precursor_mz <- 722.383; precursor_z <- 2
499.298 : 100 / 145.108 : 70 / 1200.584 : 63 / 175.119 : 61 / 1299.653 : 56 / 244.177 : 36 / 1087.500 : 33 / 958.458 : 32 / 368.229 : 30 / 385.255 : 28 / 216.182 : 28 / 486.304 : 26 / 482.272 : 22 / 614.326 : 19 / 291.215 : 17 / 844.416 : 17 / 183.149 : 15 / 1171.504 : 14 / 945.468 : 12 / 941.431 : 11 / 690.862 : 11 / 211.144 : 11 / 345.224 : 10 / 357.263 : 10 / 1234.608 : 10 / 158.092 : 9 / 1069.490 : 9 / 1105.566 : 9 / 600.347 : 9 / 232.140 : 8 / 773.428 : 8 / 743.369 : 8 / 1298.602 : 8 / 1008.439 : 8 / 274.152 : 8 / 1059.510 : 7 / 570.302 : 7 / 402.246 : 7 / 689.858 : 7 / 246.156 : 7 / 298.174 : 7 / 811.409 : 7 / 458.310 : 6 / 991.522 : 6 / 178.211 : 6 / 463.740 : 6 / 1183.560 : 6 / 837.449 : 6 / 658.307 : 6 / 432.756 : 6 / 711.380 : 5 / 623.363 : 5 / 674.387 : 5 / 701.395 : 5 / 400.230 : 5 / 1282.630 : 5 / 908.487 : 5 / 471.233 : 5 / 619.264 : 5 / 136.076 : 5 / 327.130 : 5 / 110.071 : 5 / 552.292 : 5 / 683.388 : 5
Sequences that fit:
1) [iTRAQ4plex]-VLENTEDNPIR (very strong)
PTMs: an iTRAQ 4-plex tag on the N-terminus; Chemical formula: C58[13C]3H102N17[15N]O22; Monoisotopic mass: 1442.7487 Da; Intensity explained: 70%; Cleavages seen: 9 of 10; Protein's organism: Mus musculus; Measured neutral mass: 1442.751 Da; Order not fixed by the main ion series: P9-I10
Annotation: {"175.119": "y_1", "385.255": "y_3", "499.298": "y_4", "614.326": "y_5", "743.369": "y_6", "844.416": "y_7", "958.458": "y_8", "1087.500": "y_9", "1200.584": "y_10", "244.177": "b_1", "357.263": "b_2", "486.304": "b_3", "600.347": "b_4", "701.395": "b_5", "945.468": "b_7", "1059.510": "b_8", "158.092": "y_1-NH3", "368.229": "y_3-NH3", "482.272": "y_4-NH3", "941.431": "y_8-NH3", "1069.490": "y_9-H2O", "1183.560": "y_10-NH3", "683.388": "b_5-H2O", "216.182": "a_1", "458.310": "a_3", "183.149": "int(PI-CO)", "211.144": "int(PI)", "327.130": "int(DNP)", "145.108": "tag ion"}

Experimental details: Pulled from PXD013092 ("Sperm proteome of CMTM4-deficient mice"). Species of origin: Mus musculus. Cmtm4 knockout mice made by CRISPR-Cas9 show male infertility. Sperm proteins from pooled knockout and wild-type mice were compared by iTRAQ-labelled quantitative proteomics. Sample details: material: sperm; itraq mix: Cmtm4 knockout and wild type. Enzyme: trypsin. Source instrument: Q Exactive.